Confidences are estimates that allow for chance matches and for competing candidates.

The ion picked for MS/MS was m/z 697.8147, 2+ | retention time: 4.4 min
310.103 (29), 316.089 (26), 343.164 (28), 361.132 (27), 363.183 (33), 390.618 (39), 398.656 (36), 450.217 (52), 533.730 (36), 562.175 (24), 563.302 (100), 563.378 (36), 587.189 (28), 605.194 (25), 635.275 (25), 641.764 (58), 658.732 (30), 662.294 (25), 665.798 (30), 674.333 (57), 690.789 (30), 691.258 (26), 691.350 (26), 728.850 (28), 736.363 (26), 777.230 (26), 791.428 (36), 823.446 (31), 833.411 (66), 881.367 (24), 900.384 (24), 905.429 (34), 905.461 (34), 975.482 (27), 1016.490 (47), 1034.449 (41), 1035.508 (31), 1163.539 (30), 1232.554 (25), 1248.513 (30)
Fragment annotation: y3 +ESK = 363.18, y4 +S = 450.22, y5 +L = 563.30, y6 +Q = 691.35, y8 +DV = 905.46, y10 +EE = 1163.54, b3 +[Carbamidomethyl]-SSE = 361.13, b5 +ED = 605.19, b11 = 1248.51, y6-NH3 = 674.33, y9-H2O = 1016.49, y11-H2O = 1232.55, b5-H2O = 587.19
Candidate sequences: {"[Carbamidomethyl]-SSEEDVQLSESK": "70%"}

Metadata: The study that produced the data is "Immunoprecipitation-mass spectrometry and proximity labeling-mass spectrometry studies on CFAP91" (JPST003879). Sample organism: Mus musculus. Sample conditions: method: nanoLC-MS/MS, timsTOF Pro. The digestion used trypsin.